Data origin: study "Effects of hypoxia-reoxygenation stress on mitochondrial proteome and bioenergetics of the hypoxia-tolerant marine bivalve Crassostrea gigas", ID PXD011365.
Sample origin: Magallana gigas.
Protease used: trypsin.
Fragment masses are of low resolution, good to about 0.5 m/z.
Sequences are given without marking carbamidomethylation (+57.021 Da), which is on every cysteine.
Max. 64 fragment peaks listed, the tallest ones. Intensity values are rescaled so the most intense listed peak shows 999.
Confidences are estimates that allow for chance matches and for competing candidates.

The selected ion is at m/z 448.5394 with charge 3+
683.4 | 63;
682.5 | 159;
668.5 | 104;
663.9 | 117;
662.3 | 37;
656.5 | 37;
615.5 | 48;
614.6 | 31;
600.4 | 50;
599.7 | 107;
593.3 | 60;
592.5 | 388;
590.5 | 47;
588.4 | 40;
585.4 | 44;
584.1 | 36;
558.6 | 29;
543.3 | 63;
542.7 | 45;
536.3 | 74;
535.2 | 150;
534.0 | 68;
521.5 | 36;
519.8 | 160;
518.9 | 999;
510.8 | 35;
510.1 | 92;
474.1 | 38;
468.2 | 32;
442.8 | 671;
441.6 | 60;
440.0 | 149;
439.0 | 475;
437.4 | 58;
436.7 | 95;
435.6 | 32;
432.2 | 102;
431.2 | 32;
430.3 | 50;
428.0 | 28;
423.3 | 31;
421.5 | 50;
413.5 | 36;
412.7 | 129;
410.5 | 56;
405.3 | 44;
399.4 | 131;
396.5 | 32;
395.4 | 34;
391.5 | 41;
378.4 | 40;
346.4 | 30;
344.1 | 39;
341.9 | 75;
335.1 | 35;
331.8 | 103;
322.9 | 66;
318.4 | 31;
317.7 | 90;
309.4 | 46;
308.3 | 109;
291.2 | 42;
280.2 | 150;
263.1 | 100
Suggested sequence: CFCGHFFQLK (0.99)
Modifications: only the fixed ones
Molecular formula: C62H86N16O14S2
Precursor mass error: +1.0 ppm
Intensity explained: 53%
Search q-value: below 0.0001
Observed mass: 1342.596 Da
Labelled peaks: 280.2: a2, 308.3: b2, 331.8: b5^2, 439.0: y7^2, 442.8: prec-H2O^3, 468.2: b3, 518.9: y8^2, 535.2: y4, 592.5: y9^2, 599.7: b9^2, 662.3: b5, 682.5: y5, 683.4: y5 iso1